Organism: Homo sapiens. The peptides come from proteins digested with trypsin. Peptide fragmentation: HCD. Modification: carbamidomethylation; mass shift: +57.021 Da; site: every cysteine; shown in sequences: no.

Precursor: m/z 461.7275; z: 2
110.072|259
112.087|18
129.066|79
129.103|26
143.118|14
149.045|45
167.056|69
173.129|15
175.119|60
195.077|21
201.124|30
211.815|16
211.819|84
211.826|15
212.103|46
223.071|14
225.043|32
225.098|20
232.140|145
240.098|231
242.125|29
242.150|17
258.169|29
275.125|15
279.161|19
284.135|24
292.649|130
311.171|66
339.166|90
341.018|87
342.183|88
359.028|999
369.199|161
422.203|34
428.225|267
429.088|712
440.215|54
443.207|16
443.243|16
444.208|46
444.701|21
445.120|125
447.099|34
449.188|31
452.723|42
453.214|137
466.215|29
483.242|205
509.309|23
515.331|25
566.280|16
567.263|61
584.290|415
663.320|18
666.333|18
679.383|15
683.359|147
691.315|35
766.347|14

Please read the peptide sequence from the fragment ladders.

Since the precursor at m/z 461.7275 has charge 2+, its neutral mass is 921.440 Da.

y ions read from the C-terminal end; the starting point is water plus a proton (19.018):
y1 175.119: +156.101 = R
y2 232.140: +57.021 = G
y3 369.199: +137.059 = H
y4 483.242: +114.043 = N
y5 584.290: +101.048 = T
y6 683.359: +99.069 = V
Subtract the last y ion from the whole peptide (MH+): 239.09 = residues left unassigned

From the N-terminus, the b series, with one proton (1.007) as its origin:
b 240.098: +239.091 = residues left unassigned
b 339.166: +99.068 = V
b 440.215: +101.049 = T
b 691.315: +251.100 = tentatively H + N, order unknown
Beyond the last b ion, up to the whole peptide (MH+, less water): 213.12 = tentatively G + R, or N + V, order unknown

The steps fix [239.091]VTNHGR, where a mass stands for residues that they leave open.

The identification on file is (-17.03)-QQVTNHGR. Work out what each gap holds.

239.091 = (-17.03)-QQ (calculated 239.091)
Total: 921.442 Da calculated, 921.440 Da from the precursor.

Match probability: 0.99
Ions assigned: 175.12 (y1), 232.14 (y2), 369.20 (y3), 483.24 (y4), 242.13 (y4 2+), 584.29 (y5), 292.65 (y5 2+), 683.36 (y6), 342.18 (y6 2+), 240.10 (b2), 339.17 (b3), 440.22 (b4), 691.32 (b6), 466.22 (y4-NH3), 566.28 (y5-H2O), 567.26 (y5-NH3), 284.14 (y5-NH3 2+), 666.33 (y6-NH3), 223.07 (b2-NH3), 422.20 (b4-H2O), 212.10 (a2), 311.17 (a3), 663.32 (a6), 452.72 (parent-H2O 2+), 453.21 (parent-NH3 2+), 173.13 (internal VT-CO), 201.12 (internal VT), 110.07 (immonium H), 112.09 (immonium R-NH3)